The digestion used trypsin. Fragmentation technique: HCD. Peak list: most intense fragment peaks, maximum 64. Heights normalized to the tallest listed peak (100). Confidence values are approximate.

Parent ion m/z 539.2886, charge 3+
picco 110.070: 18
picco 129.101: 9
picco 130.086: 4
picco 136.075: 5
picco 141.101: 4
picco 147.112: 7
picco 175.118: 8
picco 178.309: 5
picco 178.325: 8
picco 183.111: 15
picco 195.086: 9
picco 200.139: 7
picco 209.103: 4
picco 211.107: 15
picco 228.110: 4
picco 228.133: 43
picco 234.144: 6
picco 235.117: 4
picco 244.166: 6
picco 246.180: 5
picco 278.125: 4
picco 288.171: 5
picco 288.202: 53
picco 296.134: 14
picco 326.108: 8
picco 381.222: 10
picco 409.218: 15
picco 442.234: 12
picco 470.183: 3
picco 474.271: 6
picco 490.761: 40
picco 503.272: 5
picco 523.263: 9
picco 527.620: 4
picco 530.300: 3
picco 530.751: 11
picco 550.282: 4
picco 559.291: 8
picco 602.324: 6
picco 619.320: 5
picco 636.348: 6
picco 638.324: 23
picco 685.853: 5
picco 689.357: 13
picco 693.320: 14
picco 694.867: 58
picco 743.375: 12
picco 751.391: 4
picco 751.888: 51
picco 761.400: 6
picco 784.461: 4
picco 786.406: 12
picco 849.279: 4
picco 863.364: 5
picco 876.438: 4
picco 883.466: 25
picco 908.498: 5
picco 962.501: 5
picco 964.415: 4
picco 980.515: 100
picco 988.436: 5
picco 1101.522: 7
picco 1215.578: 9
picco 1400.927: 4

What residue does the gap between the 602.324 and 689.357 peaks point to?
The gap comes to 87.033. The residue that fits is serine (S), residue mass 87.032.

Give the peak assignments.
980.515,y9
694.867,y13^2+
288.202,y2
751.888,y14^2+
228.133,b2
490.761,y9^2+
883.466,y8
638.324,y12^2+
110.070,imm(H)
211.107,b2-NH3
409.218,internal LSAH
296.134,internal SAH
689.357,y6
442.234,y8^2+
743.375,y14-NH3^2+
786.406,y7
175.118,y1
559.291,y10^2+
200.139,a2
602.324,y5
636.348,b6
474.271,y4
962.501,y9-H2O
619.320,b6-NH3
209.103,internal AH
235.117,internal HP
278.125,internal SAH-H2O
550.282,y10-H2O^2+

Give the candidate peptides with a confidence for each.
LNLSAHPPPSQADIR
Confidence: very strong, 99%
Alternatives: n/a

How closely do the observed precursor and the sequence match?
The calculated m/z comes out at 539.2899, for an error of -2.4 ppm.

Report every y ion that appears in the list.
y1, y2, y4, y5, y6, y7, y8, y9, y10, y12, y13 and y14.

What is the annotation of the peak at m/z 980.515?
m/z 980.515 corresponds to y9, i.e. the last 9 residues (PPPSQADIR), charge 1+.

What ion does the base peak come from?
m/z 980.515, ion y9, the last 9 residues (PPPSQADIR), charge 1+.